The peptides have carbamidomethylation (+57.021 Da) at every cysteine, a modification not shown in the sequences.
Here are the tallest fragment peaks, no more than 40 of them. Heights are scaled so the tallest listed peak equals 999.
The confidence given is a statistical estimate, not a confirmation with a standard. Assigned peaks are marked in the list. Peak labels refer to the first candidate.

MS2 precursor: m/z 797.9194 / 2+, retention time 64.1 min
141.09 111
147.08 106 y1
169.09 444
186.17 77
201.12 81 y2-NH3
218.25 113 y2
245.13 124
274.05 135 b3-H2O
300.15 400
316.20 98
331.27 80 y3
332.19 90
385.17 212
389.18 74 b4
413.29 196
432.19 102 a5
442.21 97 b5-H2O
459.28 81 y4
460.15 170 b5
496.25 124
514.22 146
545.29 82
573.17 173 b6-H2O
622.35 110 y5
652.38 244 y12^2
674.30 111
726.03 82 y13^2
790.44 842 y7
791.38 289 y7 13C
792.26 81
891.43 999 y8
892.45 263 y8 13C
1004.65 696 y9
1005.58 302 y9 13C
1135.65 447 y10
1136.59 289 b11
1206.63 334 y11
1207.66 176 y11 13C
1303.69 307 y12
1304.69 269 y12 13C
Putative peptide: GSFPAMITPAYQIAK, 99%
Elemental formula: C74H115N17O20S; Theoretical neutral mass: 1593.8225 Da; Precursor error: +1.1 ppm; Intensity explained: 75%; Bonds covered: 12 of 14; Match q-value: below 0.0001

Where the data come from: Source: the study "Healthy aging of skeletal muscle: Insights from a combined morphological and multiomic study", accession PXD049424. Source species: Homo sapiens. The sample: material: skeletal muscle biopsy; clinical group: healthy (no neuromuscular disorder); extract: whole tissue protein lysate, tryptic digest. Protease: trypsin. Mass spectrometer Orbitrap Fusion Lumos, fragmentation HCD. Fragment tolerance: 0.5 m/z.